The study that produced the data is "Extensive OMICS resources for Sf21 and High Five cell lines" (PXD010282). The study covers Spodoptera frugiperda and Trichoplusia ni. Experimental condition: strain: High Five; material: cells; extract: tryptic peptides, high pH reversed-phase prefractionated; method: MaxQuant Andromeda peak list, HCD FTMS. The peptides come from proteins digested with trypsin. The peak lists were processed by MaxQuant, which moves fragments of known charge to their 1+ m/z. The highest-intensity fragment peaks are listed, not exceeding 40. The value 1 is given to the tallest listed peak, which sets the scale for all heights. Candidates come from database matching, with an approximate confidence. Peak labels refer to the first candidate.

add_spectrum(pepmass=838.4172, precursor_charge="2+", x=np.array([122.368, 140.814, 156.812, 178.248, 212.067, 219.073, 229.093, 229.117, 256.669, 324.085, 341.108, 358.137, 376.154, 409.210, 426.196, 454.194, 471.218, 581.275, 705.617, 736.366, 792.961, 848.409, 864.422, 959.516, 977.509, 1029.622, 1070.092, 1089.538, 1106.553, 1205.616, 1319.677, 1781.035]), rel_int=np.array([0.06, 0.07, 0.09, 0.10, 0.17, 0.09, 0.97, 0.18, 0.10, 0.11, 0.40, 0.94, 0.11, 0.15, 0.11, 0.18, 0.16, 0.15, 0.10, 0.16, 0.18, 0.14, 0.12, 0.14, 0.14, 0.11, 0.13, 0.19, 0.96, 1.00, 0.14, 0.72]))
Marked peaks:
m/z 409.210: y3 +FDK
m/z 736.366: y6 +NNV
m/z 864.422: y7 +Q
m/z 977.509: y8 +L
m/z 1106.553: y9 +E
m/z 1205.616: y10 +V
m/z 229.093: b2 +NN
m/z 358.137: b3 +E
m/z 471.218: b4 +L
m/z 212.067: b2-NH3
m/z 341.108: b3-NH3
m/z 454.194: b4-NH3
m/z 229.117: int(VE)
Putative IDs: {"NNELVELQNNVFDK": "99%"}
Modified residues: none
Chemical formula: C72H114N20O26
Calculated monoisotopic mass: 1674.8213 Da
Matched intensity: 66%
Backbone bonds with an ion: 8 of 13
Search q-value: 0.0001